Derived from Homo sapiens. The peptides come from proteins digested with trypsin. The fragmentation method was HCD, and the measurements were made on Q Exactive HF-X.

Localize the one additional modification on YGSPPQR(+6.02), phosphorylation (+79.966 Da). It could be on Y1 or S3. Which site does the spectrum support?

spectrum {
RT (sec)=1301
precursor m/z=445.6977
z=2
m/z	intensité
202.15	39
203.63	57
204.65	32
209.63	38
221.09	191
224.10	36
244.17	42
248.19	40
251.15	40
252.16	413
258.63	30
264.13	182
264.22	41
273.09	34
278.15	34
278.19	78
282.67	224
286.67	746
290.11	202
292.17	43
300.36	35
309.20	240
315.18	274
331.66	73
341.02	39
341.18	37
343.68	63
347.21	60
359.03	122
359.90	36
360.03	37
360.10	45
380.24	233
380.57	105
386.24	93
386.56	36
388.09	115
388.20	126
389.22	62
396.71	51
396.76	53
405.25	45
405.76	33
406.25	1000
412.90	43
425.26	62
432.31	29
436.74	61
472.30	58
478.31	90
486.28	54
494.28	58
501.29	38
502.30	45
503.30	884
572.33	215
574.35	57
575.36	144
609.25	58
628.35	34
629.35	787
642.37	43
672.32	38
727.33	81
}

The assignment to S3 agrees with b2 at 221.09 and y6 at 727.33, while the assignment to Y1 does not. The modification is on S3: YGS(+79.97)PPQR(+6.02).

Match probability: 99%
Peak assignments: 221.09 [b2]; 252.16 [y4^2]; 286.67 [y5-H3PO4^2]; 290.11 [b3-H3PO4]; 292.17 [y2-NH3]; 309.20 [y2]; 315.18 [y6-H3PO4^2]; 360.10 [a3]; 388.09 [b3]; 389.22 [y3-NH3]; 396.71 [precursor-H3PO4^2]; 406.25 [y3]; 486.28 [y4-NH3]; 503.30 [y4]; 572.33 [y5-H3PO4]; 629.35 [y6-H3PO4]; 727.33 [y6]